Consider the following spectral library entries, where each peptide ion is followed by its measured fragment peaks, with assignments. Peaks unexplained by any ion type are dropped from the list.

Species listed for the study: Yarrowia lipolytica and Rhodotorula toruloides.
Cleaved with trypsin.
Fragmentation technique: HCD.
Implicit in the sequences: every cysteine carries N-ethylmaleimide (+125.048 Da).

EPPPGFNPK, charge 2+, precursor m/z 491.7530
120.080 3 imm(F)
129.101 6 y_1-H2O
130.085 2 y_1-NH3
147.112 6 y_1
199.107 15 a_2
209.091 59 b_2-H2O
226.154 2 y_2-H2O
227.102 6 b_2
244.164 9 y_2
252.134 3 int PPG
306.144 6 b_3-H2O
330.179 16 y_6^2
358.209 4 y_3
378.705 89 y_7^2
416.194 5 int PGFN
427.233 7 y_8^2
505.280 2 y_4
513.243 9 int PPGFN
562.297 15 y_5
659.350 79 y_6
756.403 100 y_7
Est. probability: 0.99

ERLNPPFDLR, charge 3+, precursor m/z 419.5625
120.080 6 imm(F)
175.118 8 y_1
248.138 3 b_4-H2O^2
263.101 2 int FD
269.124 4 b_2-NH3
271.174 2 y_2-NH3
286.153 7 b_2
288.203 60 y_2
297.156 4 b_5-NH3^2
305.668 3 b_5^2
324.178 10 y_5^2
360.154 3 int PFD
372.705 19 y_6^2
384.236 2 int RLN
386.202 2 y_3-NH3
399.235 5 b_3
403.228 11 y_3
457.208 6 int PPFD
485.283 12 a_4
495.266 7 b_4-H2O
496.252 15 b_4-NH3
513.278 100 b_4
550.298 26 y_4
593.299 3 b_5-NH3
647.350 69 y_5
744.405 5 y_6
Est. probability: 0.99

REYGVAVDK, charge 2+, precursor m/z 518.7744
129.102 24 y_1-H2O
130.086 19 y_1-NH3
143.118 2 int VA-CO
147.112 46 y_1
171.112 2 int VA
215.102 3 int VD
244.129 11 y_2-H2O
245.113 7 y_2-NH3
262.139 74 y_2
269.126 1 b_2-NH3
303.155 2 b_5^2
338.674 6 b_6^2
343.197 1 y_3-H2O
361.208 15 y_3
388.208 1 b_7^2
432.244 12 y_4
449.214 2 b_3
506.236 8 b_4
509.770 14 p-H2O^2
510.262 21 p-NH3^2
531.316 1 y_5
577.309 9 a_5
588.340 1 y_6
605.304 37 b_5
648.347 12 a_6
659.315 4 b_6-NH3
676.341 82 b_6
747.415 45 a_7
751.396 3 y_7
758.382 3 b_7-NH3
775.409 81 b_7
862.429 1 y_8-H2O
873.410 5 b_8-NH3
880.441 3 y_8
890.435 100 b_8
Est. probability: 0.99